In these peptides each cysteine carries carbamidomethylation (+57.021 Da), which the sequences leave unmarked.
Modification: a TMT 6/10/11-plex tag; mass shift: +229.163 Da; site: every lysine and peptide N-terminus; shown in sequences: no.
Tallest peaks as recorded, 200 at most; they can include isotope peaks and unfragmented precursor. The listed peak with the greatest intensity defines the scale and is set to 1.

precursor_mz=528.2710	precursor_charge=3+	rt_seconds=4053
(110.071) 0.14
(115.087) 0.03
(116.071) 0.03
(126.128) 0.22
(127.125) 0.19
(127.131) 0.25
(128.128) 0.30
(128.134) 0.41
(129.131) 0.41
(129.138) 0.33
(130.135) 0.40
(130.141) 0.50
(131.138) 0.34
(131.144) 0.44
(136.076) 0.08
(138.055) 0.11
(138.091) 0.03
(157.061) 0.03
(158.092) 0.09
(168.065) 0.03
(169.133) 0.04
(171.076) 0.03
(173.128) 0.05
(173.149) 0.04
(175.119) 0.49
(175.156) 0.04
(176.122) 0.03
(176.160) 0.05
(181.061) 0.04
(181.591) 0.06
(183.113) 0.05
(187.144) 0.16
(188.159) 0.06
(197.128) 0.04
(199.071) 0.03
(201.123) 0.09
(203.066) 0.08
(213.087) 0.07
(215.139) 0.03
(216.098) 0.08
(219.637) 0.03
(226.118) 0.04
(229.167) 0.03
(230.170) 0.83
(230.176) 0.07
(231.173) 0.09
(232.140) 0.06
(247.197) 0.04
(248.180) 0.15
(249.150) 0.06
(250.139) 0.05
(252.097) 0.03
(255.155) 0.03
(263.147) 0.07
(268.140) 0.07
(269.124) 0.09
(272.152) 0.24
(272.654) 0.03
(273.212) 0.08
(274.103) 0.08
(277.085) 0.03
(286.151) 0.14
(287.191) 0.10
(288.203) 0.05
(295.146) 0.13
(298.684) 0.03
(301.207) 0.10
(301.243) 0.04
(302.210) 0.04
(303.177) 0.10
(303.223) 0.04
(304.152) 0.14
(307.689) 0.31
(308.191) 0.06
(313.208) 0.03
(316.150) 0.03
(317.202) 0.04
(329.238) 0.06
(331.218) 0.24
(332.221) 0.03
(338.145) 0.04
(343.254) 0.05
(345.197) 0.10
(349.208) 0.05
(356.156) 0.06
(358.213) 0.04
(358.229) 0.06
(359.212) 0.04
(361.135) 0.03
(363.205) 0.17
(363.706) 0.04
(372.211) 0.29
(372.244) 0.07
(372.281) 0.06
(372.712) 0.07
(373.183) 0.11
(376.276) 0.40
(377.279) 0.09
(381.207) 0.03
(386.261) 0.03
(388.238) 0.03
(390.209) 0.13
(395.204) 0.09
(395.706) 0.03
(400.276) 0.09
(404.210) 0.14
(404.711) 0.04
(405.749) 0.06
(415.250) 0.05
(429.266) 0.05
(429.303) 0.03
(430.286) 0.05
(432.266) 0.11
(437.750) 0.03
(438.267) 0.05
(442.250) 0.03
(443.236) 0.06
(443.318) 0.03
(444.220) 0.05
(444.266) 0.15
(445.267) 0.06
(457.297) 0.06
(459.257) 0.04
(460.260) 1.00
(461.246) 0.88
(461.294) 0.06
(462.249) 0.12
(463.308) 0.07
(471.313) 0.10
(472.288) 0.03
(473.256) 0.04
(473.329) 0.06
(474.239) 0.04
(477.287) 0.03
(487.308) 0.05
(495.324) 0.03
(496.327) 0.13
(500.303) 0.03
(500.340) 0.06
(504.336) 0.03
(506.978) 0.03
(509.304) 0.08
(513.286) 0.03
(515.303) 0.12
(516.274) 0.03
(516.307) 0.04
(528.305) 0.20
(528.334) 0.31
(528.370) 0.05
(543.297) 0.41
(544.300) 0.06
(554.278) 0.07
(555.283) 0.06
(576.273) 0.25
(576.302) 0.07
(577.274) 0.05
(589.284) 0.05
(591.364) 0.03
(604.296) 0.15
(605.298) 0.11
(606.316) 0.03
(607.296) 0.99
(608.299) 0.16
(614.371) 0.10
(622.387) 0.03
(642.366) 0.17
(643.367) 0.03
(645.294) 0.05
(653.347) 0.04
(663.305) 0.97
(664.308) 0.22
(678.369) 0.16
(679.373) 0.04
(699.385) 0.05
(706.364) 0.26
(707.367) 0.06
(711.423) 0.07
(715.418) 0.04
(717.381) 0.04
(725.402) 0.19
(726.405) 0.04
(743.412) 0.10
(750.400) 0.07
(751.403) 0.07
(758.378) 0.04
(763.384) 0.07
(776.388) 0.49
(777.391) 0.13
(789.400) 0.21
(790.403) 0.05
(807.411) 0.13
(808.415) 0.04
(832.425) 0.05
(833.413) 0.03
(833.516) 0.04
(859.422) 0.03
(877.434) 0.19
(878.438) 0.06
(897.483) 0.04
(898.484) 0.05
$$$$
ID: TEM(ox)VTISDASQR 0.99
Mods: oxidation on M3
Elemental formula: C61[13C]4H112N17[15N]O25S
Calculated mass: 1581.7871 Da
Mass error: +2.6 ppm
Intensity explained: 61%
Backbone bonds with an ion: 11 of 11
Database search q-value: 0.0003
Precursor neutral mass: 1581.791 Da
Peak annotations: b2 at 460.26 | b3 at 607.30 | y6 at 663.31 | y4 at 461.25 | tag ion at 230.17 | reporter at 130.14 | y1 at 175.12 | y7 at 776.39 | reporter at 131.14 | b3-CH4SO at 543.30 | reporter at 129.13 | reporter at 128.13 | reporter at 130.14 | reporter at 131.14 | reporter at 129.14 | reporter at 128.13 | b4 at 706.36 | reporter at 127.13 | y5 at 576.27 | b1 at 331.22 | reporter at 126.13 | y6 iso1 at 664.31 | b5-H2O at 789.40 | reporter at 127.13 | y8 at 877.43 | b4-CH4SO at 642.37 | internal TI-CO at 187.14 | b3 iso1 at 608.30 | a4 at 678.37 | y2-NH3 at 286.15 | y3 at 390.21 | y7 iso1 at 777.39 | b5 at 807.41 | y4 iso1 at 462.25 | a2 at 432.27 | y3-NH3 at 373.18 | b5-CH4SO at 743.41 | y2 at 303.18 | internal VT at 201.12 | tag ion iso1 at 231.17 | y1-NH3 at 158.09 | internal SDA at 274.10 | internal SQ at 216.10 | internal SD at 203.07 | b4 iso1 at 707.37 | b3-CH4SO iso1 at 544.30 | y8 iso1 at 878.44 | y4-H2O at 443.24 | y4-NH3 at 444.22 | y6-H2O at 645.29 | b5-H2O iso1 at 790.40 | y5 iso1 at 577.27 | internal VT-H2O at 183.11 | b3-H2O at 589.28 | internal VT-CO at 173.13 | y7-H2O at 758.38 | a1 at 303.22 | b5 iso1 at 808.42 | internal TI-H2O at 197.13 | a4 iso1 at 679.37 | b4-CH4SO iso1 at 643.37 | b2-H2O at 442.25 | y8-H2O at 859.42 | internal SDAS at 361.14 | internal TI at 215.14 | internal ISD at 316.15 | y1 iso1 at 176.12 | internal EM(ox) at 277.09 | b1 iso1 at 332.22

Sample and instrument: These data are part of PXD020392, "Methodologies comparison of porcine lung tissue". Derived from Sus scrofa domesticus. Experimental condition: material: lung tissue; tmt mix: control and hydrogen sulfide inhalation lung samples; fraction: fraction 4. Protease for the digest: trypsin. Data were collected with HCD fragmentation on Orbitrap Fusion Lumos.